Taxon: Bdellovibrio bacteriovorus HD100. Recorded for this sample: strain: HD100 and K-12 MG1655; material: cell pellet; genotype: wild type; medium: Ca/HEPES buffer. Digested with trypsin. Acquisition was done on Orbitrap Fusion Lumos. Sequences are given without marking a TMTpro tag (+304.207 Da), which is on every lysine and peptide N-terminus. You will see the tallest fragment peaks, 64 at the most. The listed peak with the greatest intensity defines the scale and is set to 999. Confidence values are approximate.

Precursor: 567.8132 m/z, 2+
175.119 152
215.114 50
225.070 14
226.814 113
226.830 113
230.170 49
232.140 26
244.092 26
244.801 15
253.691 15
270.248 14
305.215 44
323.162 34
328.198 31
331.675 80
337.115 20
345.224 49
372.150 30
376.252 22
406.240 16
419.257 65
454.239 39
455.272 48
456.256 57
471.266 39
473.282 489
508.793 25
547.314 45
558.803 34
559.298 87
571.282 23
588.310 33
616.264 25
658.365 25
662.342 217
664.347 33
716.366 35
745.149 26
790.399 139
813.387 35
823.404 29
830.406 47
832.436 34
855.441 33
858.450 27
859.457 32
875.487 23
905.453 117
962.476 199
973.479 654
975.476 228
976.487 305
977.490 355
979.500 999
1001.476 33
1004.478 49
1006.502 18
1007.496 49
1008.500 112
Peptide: NQDQLGR [99%]
Monoisotopic mass: 1133.6114 Da; Error: +0.4 ppm; Cleavages seen: 6 of 6; Protein match: Hypthetical protein (Bd2100, Q6MLB4); Location: 411-417; Organism: Bdellovibrio bacteriovorus; Observed mass: 1133.612 Da; Residues whose order the peaks leave open: none
Marked peaks:
ion	m/z
y4	473.282
b3	662.342
y1	175.119
b4	790.399
precursor-NH3(2+)	559.298
b1	419.257
y4-NH3	456.256
y2-NH3	215.114
y3	345.224
y4-H2O	455.272
b2	547.314
cleaved tag	305.215
y6	716.366
precursor-H2O(2+)	558.803
y5	588.310
y3-NH3	328.198
internal-QDQ	372.150
y2	232.140
y5-NH3	571.282